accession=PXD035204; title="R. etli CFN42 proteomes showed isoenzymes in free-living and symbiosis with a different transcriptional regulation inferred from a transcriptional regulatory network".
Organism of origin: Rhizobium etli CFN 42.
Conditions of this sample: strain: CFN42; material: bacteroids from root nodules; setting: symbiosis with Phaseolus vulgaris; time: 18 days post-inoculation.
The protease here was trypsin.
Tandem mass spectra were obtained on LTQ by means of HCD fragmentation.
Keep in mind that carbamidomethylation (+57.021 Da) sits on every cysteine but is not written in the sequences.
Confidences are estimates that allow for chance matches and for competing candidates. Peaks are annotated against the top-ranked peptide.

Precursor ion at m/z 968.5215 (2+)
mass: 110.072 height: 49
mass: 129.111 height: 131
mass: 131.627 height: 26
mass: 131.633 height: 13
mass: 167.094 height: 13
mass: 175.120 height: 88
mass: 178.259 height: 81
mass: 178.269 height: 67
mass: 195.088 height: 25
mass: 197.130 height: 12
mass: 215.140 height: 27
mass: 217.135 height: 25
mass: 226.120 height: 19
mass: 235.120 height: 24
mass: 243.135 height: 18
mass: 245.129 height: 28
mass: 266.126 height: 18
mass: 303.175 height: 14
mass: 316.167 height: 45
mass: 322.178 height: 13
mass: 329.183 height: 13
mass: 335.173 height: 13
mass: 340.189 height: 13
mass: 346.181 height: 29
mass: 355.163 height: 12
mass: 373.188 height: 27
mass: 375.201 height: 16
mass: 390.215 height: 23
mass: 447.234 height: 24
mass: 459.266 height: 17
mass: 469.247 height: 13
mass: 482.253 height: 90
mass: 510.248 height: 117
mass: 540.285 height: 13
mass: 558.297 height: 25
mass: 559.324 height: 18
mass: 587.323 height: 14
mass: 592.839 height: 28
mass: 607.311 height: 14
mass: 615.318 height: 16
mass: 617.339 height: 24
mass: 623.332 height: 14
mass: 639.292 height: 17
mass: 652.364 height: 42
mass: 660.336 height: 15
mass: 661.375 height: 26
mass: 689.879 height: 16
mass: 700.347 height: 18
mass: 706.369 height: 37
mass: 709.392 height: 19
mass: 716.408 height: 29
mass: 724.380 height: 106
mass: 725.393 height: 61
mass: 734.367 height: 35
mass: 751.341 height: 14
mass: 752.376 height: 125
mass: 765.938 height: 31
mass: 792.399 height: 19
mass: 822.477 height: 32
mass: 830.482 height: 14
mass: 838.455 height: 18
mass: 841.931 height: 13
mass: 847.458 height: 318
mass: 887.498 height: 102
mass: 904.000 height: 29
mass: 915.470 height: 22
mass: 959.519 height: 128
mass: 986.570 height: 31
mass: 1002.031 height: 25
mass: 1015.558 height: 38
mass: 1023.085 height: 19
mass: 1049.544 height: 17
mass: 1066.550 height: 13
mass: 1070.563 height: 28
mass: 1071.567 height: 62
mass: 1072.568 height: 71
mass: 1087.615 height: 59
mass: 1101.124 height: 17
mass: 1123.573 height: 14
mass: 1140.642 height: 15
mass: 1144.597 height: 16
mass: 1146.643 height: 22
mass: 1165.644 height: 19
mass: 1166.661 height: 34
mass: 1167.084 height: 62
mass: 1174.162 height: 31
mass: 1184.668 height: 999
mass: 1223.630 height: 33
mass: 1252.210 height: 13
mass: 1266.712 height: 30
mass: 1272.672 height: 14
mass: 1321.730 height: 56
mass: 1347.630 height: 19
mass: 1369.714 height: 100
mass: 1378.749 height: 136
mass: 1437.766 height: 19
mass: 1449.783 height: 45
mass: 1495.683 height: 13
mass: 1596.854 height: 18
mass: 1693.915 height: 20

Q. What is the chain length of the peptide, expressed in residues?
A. It contains 19 residues.

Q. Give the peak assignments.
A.
| m/z | ion |
|---|---|
| 175.120 | y1+ +R |
| 375.201 | y3+ +AE |
| 559.324 | y5+ +AL |
| 830.482 | y8+ +TAV |
| 887.498 | y9+ +G |
| 986.570 | y10+ +V |
| 1087.615 | y11+ +T |
| 1184.668 | y12+ +P |
| 592.839 | y12++ |
| 1321.730 | y13+ +H |
| 661.375 | y13++ |
| 1378.749 | y14+ +G |
| 689.879 | y14++ |
| 1449.783 | y15+ +A |
| 725.393 | y15++ |
| 1596.854 | y16+ +F |
| 1693.915 | y17+ +P |
| 847.458 | y17++ |
| 904.000 | y18++ +L |
| 243.135 | b2+ +EL |
| 340.189 | b3+ +P |
| 558.297 | b5+ +FA |
| 615.318 | b6+ +G |
| 752.376 | b7+ +H |
| 1049.544 | b10+ +PTV |
| 1166.661 | y12-H2O+ |
| 652.364 | y13-H2O++ |
| 838.455 | y17-H2O++ |
| 322.178 | b3-H2O+ |
| 469.247 | b4-H2O+ |
| 540.285 | b5-H2O+ |
| 734.367 | b7-H2O+ |
| 215.140 | a2+ |
| 587.323 | a6+ |
| 724.380 | a7+ |
| 959.519 | p-H2O++ |
| 167.094 | int(GH-CO) |
| 195.088 | int(GH) |
| 217.135 | int(PF-CO) |
| 235.120 | int(HP) |
| 245.129 | int(PF) |
| 266.126 | int(AGH) |
| 316.167 | int(PFA) |
| 329.183 | int(VGTA) |
| 373.188 | int(PFAG) |
| 510.248 | int(PFAGH) |
| 110.072 | immonium H |

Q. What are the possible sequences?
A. ELPFAGHPTVGTAVALAER - 0.99

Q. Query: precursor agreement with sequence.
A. Computed m/z 968.5180, giving +3.6 ppm error.

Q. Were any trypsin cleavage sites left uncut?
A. None were missed.

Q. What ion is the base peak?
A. Assignment for m/z 1184.668: y12+, i.e. the last 12 residues (PTVGTAVALAER), charge 1+.